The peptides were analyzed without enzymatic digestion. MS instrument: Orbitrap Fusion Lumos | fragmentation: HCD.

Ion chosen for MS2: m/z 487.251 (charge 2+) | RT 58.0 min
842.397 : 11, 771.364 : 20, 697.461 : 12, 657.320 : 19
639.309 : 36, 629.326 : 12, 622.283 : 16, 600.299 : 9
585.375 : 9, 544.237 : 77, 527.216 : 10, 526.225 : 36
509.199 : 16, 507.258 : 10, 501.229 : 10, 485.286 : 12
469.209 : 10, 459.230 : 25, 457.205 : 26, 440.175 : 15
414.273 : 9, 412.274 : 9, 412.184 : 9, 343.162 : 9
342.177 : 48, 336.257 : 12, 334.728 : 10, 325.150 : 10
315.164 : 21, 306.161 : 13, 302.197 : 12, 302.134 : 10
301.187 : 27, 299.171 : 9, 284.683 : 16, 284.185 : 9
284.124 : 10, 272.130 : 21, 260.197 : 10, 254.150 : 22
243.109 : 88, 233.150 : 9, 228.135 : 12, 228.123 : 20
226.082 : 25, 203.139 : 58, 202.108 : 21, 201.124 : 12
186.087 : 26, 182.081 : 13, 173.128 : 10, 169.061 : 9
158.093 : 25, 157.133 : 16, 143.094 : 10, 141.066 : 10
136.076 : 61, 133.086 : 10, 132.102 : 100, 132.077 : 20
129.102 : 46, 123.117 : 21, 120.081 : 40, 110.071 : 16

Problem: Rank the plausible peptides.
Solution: NQVDSINAL
Match confidence: secure, 99%
Other possibilities: nothing close

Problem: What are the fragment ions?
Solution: 132.10 = y1; 203.14 = y2; 243.11 = b2; 342.18 = b3; 457.21 = b4; 544.24 = b5; 657.32 = b6; 771.36 = b7; 842.40 = b8; 299.17 = y3-H2O; 226.08 = b2-NH3; 325.15 = b3-NH3; 440.18 = b4-NH3; 526.23 = b5-H2O; 639.31 = b6-H2O; 629.33 = a6; 158.09 = NA-CO internal; 173.13 = SI-CO internal; 186.09 = NA internal; 201.12 = SI internal; 228.14 = QV internal; 284.12 = VDS-H2O internal; 302.13 = VDS internal; 315.16 = SIN internal; 343.16 = QVD internal